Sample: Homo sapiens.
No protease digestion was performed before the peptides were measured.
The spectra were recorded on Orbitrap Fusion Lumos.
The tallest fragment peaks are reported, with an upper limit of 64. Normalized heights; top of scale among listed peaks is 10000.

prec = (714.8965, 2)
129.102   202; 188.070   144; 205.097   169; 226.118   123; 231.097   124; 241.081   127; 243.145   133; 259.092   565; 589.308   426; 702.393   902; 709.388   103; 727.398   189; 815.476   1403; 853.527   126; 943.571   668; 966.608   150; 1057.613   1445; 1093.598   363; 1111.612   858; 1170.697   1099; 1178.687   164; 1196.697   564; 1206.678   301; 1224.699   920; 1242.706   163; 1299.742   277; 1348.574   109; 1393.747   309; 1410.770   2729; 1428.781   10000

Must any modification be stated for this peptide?
Nope.

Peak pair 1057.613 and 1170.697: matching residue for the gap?
The step is 113.084; leucine or isoleucine (L/I) has residue mass 113.084 and matches it.

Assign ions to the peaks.
205.097 is y1; 589.308 is y4; 702.393 is y5; 815.476 is y6; 943.571 is y7; 1057.613 is y8; 1170.697 is y9; 1299.742 is y10; 259.092 is b2; 727.398 is b6; 1111.612 is b9; 1224.699 is b10; 241.081 is b2-H2O; 709.388 is b6-H2O; 1093.598 is b9-H2O; 1206.678 is b10-H2O; 231.097 is a2; 1196.697 is a10; 1428.781 is precursor

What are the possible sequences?
1. EEINKIIRDLW: confident